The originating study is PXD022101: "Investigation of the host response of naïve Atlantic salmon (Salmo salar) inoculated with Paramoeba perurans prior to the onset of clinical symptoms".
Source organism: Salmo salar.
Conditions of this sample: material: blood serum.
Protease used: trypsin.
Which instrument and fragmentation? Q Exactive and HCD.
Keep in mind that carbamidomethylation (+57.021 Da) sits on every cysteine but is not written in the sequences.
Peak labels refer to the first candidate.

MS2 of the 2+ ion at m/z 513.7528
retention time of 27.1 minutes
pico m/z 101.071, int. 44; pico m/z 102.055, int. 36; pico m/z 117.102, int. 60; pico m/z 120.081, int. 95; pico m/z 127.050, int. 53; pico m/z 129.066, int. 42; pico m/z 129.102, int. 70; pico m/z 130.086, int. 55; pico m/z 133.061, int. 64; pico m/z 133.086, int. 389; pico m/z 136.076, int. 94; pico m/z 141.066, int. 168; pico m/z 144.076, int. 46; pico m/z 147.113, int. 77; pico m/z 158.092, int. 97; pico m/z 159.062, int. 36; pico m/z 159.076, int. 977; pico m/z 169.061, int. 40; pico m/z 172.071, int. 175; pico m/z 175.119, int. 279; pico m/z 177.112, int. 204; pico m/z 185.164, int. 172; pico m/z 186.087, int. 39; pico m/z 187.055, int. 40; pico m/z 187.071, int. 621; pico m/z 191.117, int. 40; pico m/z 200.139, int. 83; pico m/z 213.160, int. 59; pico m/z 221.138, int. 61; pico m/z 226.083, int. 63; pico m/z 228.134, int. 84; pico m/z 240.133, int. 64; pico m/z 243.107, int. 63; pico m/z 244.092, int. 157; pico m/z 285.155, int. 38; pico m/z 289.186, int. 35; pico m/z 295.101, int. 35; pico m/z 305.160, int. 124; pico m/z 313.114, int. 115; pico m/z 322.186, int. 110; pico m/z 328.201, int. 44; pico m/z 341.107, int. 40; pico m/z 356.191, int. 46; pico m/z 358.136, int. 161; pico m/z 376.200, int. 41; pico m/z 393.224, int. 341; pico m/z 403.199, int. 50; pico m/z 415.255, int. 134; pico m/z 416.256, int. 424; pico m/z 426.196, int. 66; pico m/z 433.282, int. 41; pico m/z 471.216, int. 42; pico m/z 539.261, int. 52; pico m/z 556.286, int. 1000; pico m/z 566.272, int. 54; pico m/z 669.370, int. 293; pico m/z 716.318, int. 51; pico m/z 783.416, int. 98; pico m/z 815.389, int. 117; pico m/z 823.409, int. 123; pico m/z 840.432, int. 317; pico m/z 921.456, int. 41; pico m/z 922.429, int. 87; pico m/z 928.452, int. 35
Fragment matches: 101.07 int. AG-CO, 120.08 immonium F, 129.07 int. AG, 136.08 immonium Y, 144.08 int. GN-CO, 158.09 y1-NH3, 159.08 a2, 169.06 b2-H2O, 172.07 int. GN, 175.12 y1, 187.07 b2, 200.14 int. NI-CO, 226.08 b3-H2O, 228.13 int. NI, 243.11 int. AGN, 244.09 b3, 285.16 int. GNI, 305.16 y2-NH3, 322.19 y2, 341.11 b4-NH3, 356.19 int. AGNI, 358.14 b4, 376.20 y3-NH3, 393.22 y3, 471.22 b5, 539.26 y4-NH3, 556.29 y4, 669.37 y5, 783.42 y6, 823.41 y7-NH3, 840.43 y7
Assignment: DAGNIYAFR
Est. probability: 0.99
Mods: none
Theoretical neutral mass: 1025.4930 Da
Intensity explained: 66%
Cleavages seen: 7 of 8
Source protein: Hemopexin (hpxa, A0A1S3PQV6)
Location: 271-279
Neutral mass: 1025.491 Da
Cleavage: one end was not made by the enzyme
Order not fixed by the main ion series: D1-A2